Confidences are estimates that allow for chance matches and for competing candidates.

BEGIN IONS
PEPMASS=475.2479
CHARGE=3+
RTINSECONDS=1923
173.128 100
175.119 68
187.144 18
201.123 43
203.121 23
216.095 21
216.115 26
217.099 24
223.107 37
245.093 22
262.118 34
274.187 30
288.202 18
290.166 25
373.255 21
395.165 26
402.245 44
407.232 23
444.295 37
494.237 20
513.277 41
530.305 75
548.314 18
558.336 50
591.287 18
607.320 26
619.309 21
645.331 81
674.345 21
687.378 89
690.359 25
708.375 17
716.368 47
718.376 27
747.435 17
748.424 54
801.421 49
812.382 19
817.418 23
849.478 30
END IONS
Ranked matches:
  VGAHELTADQNLR, probability 0.99
Formula: C59H98N20O21
Calculated mass: 1422.7215 Da
Precursor error: +0.2 ppm
Matched intensity: 35%
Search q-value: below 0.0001
What each peak is:
- y1, 175.12
- y2, 288.20
- y3, 402.25
- y4, 530.31
- y5, 645.33
- y6, 716.37
- y7, 817.42
- b5, 494.24
- b6, 607.32
- y4-17, 513.28
- b7-18, 690.36
- int(GAHE), 395.17

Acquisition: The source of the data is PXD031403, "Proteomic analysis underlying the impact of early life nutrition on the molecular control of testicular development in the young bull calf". Species of origin: Bos taurus. Holstein bull calves were fed a high or moderate plane of nutrition for the first 12 weeks of life. Testes parenchyma proteomes were compared to see how early life nutrition affects testicular development. Experimental condition: material: testes parenchyma. The proteins had been digested by trypsin. Fragmentation was carried out by HCD, with Q Exactive as the instrument.